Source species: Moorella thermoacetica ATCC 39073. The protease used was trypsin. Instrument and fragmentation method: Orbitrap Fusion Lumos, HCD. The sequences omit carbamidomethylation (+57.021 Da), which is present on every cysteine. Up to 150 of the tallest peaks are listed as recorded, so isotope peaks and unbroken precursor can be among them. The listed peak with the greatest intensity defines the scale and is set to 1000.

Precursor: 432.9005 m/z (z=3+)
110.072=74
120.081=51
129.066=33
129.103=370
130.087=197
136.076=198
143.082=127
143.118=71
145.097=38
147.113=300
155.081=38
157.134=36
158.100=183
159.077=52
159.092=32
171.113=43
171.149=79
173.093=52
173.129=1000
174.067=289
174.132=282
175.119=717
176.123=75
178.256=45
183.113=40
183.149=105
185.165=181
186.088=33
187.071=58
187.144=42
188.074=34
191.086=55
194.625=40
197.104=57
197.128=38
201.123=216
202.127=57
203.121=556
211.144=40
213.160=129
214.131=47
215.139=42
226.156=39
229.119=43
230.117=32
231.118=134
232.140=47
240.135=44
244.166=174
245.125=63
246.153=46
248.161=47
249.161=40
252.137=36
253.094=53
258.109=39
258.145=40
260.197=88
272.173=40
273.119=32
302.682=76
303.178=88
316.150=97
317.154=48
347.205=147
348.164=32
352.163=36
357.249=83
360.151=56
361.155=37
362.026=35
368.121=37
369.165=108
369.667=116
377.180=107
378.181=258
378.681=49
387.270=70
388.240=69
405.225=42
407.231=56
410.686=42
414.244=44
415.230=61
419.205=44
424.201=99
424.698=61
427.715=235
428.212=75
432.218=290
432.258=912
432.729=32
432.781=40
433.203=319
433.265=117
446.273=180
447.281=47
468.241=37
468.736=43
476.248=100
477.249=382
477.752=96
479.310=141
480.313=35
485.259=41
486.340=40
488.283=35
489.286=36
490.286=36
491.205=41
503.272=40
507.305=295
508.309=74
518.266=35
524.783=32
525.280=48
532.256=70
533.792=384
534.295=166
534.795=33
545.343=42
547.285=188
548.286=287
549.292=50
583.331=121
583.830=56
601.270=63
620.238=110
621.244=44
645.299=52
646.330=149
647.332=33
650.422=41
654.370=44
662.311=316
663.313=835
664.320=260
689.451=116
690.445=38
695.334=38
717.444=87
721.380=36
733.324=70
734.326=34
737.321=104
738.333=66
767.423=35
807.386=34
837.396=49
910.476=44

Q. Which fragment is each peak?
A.
y1 +R	175.12
y3 +GR	388.24
y3^2+	194.63
y4 +D	503.27
y4^2+	252.14
y6^2+ +HD	378.18
y7^2+ +V	427.72
y8^2+ +V	477.25
y9^2+ +I	533.79
y10^2+ +V	583.33
b2 +MV	231.12
y4-H2O	485.26
y5-NH3	601.27
y6-NH3^2+	369.67
y7-NH3	837.40
y7-NH3^2+	419.21
y8-H2O^2+	468.24
y8-NH3^2+	468.74
y9-H2O^2+	524.78
y9-NH3^2+	525.28
a2	203.12
int. VHD	352.16
int. HDD	368.12
immonium H	110.07
y1 isotope	176.12
y6^2+ isotope	378.68
y8^2+ isotope	477.75
y9^2+ isotope	534.30
y9^2+ 2nd isotope	534.80
y10^2+ isotope	583.83

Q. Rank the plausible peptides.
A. MVIVVHDDGRR (confidence 99%)

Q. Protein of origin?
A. Potassium/proton antiporter regulatory subunit, CPA2 family (Moth_2066, Q2RGS8), residues 25 to 35; it is shared, with other genes numbering 1.

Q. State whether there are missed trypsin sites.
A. The missed-cleavage count is 1, with no cut after R10.